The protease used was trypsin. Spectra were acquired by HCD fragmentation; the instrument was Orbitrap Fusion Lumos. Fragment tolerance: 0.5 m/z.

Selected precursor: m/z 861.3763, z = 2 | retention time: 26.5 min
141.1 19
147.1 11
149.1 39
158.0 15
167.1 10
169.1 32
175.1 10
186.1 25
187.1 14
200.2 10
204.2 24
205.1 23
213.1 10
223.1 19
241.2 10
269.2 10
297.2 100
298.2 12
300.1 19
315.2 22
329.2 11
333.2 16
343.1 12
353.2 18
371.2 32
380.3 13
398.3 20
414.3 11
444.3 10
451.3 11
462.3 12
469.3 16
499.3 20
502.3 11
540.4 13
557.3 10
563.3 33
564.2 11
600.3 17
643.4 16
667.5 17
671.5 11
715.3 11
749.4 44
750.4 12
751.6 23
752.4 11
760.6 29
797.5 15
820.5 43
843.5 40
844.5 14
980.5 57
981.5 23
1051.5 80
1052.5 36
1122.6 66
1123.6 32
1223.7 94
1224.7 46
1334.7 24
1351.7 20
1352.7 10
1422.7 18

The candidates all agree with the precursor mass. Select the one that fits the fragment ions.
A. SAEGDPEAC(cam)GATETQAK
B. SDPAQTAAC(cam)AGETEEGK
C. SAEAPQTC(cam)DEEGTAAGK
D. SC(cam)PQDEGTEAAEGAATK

It is B, SDPAQTAAC(cam)AGETEEGK. Matches among the b and y ions: 2 for A, 19 for B, 2 for C and 1 for D.

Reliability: firm
Peak labels: y1 (147.1); y2 (204.2); y3 (333.2); y4 (462.3); y5 (563.3); y7 (749.4); y8 (820.5); y9 (980.5); y10 (1051.5); y11 (1122.6); y12 (1223.7); y13 (1351.7); y14 (1422.7); y15^2 (760.6); b3 (300.1); b4 (371.2); b5 (499.3); b6 (600.3); b7 (671.5); y3-H2O (315.2); y4-H2O (444.3); y13-H2O^2 (667.5); y15-H2O^2 (751.6); b4-H2O (353.2); a2 (175.1); a4 (343.1); a7 (643.4); y2-H2O or b2-NH3 (186.1); y5 13C (564.2); y7 13C (750.4); y9 13C (981.5); y10 13C (1052.5); y11 13C (1123.6); y12 13C (1224.7); y13 13C (1352.7)